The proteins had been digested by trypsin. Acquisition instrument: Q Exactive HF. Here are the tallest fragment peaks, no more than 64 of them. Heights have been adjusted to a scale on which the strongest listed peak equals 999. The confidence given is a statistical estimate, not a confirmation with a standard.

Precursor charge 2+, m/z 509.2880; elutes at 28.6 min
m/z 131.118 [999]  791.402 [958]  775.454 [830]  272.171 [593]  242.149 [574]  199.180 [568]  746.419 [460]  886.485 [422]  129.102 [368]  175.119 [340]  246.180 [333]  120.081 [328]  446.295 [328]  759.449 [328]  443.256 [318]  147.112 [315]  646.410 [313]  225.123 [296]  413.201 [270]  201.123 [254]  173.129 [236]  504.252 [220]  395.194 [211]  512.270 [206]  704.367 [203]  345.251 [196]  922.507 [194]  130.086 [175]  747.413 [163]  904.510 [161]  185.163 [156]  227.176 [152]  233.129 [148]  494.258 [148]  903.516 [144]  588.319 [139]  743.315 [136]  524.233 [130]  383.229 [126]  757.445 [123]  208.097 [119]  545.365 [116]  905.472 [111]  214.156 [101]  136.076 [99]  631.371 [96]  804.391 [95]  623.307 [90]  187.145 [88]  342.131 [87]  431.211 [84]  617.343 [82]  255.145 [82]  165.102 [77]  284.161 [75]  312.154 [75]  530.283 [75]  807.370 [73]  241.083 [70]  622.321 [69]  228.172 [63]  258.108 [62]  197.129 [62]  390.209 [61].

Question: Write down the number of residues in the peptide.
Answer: Its length is 10 residues.

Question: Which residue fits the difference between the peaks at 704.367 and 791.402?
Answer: The spacing comes out at 87.035. That corresponds to serine (S), residue mass 87.032.

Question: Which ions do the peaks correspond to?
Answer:
y1: 175.12
y4: 390.21
y5: 504.25
y7: 704.37
y8: 791.40
b2: 227.18
b4-H2O: 383.23
a2: 199.18

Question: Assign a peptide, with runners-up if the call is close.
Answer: LLSSINASGR 99%

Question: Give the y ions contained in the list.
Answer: y1, y4, y5, y7 and y8.

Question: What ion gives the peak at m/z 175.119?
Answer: Ion y1 is the peak at m/z 175.119: the last residue (R), charge 1+.

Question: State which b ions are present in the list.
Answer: b2.